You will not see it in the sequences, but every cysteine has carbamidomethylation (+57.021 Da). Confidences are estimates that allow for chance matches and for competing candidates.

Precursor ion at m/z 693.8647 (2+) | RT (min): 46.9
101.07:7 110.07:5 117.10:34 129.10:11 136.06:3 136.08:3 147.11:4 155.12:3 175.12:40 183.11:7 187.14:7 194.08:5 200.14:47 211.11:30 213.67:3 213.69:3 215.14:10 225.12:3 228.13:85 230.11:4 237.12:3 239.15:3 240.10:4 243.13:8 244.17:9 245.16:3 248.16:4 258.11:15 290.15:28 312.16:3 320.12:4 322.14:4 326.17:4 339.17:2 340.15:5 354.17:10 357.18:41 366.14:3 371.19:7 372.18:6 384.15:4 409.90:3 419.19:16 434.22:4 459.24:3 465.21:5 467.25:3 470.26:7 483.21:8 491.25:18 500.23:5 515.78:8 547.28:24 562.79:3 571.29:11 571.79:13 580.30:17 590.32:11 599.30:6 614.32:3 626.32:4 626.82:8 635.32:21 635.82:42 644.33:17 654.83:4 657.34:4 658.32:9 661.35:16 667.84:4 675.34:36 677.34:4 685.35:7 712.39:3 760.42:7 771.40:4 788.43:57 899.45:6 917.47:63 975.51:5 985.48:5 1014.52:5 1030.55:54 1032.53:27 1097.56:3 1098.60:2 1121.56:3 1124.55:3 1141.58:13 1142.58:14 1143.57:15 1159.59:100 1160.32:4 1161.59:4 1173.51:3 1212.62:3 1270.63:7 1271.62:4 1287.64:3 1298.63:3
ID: VQELELQKEDR 0.99
Chemical formula: C58H99N17O22; Precursor error: -0.2 ppm; Explained intensity: 75%; Bonds covered: 10 of 10; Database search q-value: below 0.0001; Protein: K Homology domain-containing protein (DPMN_129122, A0A9D4H8G3); Protein positions: 948-958; Residues whose order the peaks leave open: none
What each peak is: 1159.59 is y9 | 228.13 is b2 | 917.47 is y7 | 788.43 is y6 | 1030.55 is y8 | 200.14 is a2 | 635.82 is y10-NH3++ | 357.18 is b3 | 175.12 is y1 | 675.34 is y5 | 211.11 is b2-NH3 | 290.15 is y2 | 547.28 is y4 | 635.32 is y10-H2O++ | 644.33 is y10++ | 580.30 is y9++ | 419.19 is y3 | 1143.57 is y9-NH3 M+1 | 258.11 is internal QE | 1142.58 is y9-NH3 | 1141.58 is y9-H2O | 571.79 is y9-NH3++ | 571.29 is y9-H2O++ | 215.14 is internal EL-CO | 354.17 is internal ELE-H2O | 658.32 is y5-NH3 | 515.78 is y8++ | 243.13 is internal EL | 371.19 is internal QEL | 685.35 is prec-NH3++ | 101.07 is imm. Q | 470.26 is b4 | 1270.63 is y10-NH3 | 372.18 is internal ELE | 899.45 is y7-H2O | 599.30 is b5 | 500.23 is internal QELE | 340.15 is b3-NH3 | 240.10 is internal QE-H2O | 230.11 is internal QE-CO | 771.40 is y6-NH3 | 459.24 is y7++ | 225.12 is internal EL-H2O | 712.39 is b6 | 339.17 is b3-H2O

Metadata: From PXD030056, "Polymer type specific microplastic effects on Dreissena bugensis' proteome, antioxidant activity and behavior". Source organism: Dreissena rostriformis bugensis. Proteins were subjected to digestion with trypsin. The spectra were recorded on Q Exactive HF-X.